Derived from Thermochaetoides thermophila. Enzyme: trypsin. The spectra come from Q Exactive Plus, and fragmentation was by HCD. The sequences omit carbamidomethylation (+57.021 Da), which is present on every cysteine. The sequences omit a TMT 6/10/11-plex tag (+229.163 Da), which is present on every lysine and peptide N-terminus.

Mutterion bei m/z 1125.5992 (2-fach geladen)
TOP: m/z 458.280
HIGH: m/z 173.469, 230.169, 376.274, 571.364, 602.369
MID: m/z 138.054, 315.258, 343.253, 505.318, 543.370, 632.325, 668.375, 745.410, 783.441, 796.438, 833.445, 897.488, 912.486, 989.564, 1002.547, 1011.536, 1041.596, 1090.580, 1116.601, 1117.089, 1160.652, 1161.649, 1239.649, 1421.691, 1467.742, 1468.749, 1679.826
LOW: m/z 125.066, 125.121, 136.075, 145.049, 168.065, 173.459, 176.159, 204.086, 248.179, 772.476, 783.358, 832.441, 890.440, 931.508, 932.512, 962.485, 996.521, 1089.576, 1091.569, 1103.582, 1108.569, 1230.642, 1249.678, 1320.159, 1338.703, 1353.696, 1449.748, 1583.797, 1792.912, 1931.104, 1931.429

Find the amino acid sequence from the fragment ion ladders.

The 2+ precursor at m/z 1125.5992 corresponds to a neutral mass of 2249.184 Da.

The y series is read from the C-terminus and starts from water plus a proton (19.018):
y1 376.274: +357.256 = K(+229.16)
y2 505.318: +129.044 = E
y3 668.375: +163.057 = Y
y4 796.438: +128.063 = Q
y5 897.488: +101.050 = T
y6 1011.536: +114.048 = N
y ion 1338.703: +327.167 = residues left unassigned
y ion 1467.742: +129.039 = E
y ion 1679.826: +212.084 = possibly D + P (order not shown)
y ion 1792.912: +113.086 = L/I
From: last y ion; to: whole peptide (MH+); difference: 457.28 = possibly D + L/I, or E + V, after taking off the terminal +229.16 (order not shown)

Reading from the N-terminal end, the b series starts at a proton (1.007):
b1 343.253: +342.246 = L/I with the terminal +229.16
b2 458.280: +115.027 = D
b3 571.364: +113.084 = L/I
b5 783.441: +212.077 = possibly D + P (order not shown)
b6 912.486: +129.045 = E
b ion 1239.649: +327.163 = residues left unassigned
b ion 1353.696: +114.047 = N

What the steps support is LDL{212.077}E{327.163}NTQYEK; they leave the rest open. L is written for L/I.

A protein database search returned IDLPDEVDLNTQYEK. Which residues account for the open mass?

PD weighs 212.080, for the gap of 212.077.
VDL weighs 327.179, for the gap of 327.163.
The peptide's calculated mass is 2249.183 Da.

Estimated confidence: firm, 99%
Annotated peaks: 136.08 = imm. Y; 230.17 = tag ion; 315.26 = a1; 343.25 = b1; 376.27 = y1; 458.28 = b2; 505.32 = y2; 543.37 = a3; 571.36 = b3; 668.38 = y3; 783.44 = b5; 796.44 = y4; 897.49 = y5; 912.49 = b6; 1011.54 = y6; 1108.57 = b8-H2O; 1116.60 = parent-H2O^2; 1117.09 = parent-NH3^2; 1239.65 = b9; 1338.70 = y9; 1353.70 = b10; 1449.75 = y10-H2O; 1467.74 = y10; 1468.75 = y10+i; 1679.83 = y12; 1792.91 = y13